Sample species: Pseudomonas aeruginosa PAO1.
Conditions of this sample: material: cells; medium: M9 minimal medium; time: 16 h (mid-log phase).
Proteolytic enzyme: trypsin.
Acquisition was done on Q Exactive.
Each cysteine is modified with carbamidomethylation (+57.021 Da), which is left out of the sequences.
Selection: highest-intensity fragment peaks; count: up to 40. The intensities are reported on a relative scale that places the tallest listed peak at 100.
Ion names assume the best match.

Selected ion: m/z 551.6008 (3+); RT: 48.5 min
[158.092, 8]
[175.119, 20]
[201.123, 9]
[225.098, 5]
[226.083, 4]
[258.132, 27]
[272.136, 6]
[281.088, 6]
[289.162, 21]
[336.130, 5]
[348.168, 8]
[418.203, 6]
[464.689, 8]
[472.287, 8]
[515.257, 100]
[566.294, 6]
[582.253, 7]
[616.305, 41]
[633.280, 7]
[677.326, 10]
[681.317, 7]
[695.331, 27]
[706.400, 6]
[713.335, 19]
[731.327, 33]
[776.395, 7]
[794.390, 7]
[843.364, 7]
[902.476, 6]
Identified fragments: y1 (175.119) | y2 (289.162) | y3 (418.203) | y4 (515.257) | y4^2 (258.132) | y5 (616.305) | y6 (731.327) | b5 (566.294) | b6 (695.331) | b6^2 (348.168) | b7 (794.390) | y1-NH3 (158.092) | y2-NH3 (272.136) | b6-H2O (677.326) | b7-H2O (776.395) | a2 (201.123)
Rank 1: IN(+0.98)HTVEVQDTPENR
Match probability: 0.60
Also possible: another sequence or form, probability 0.40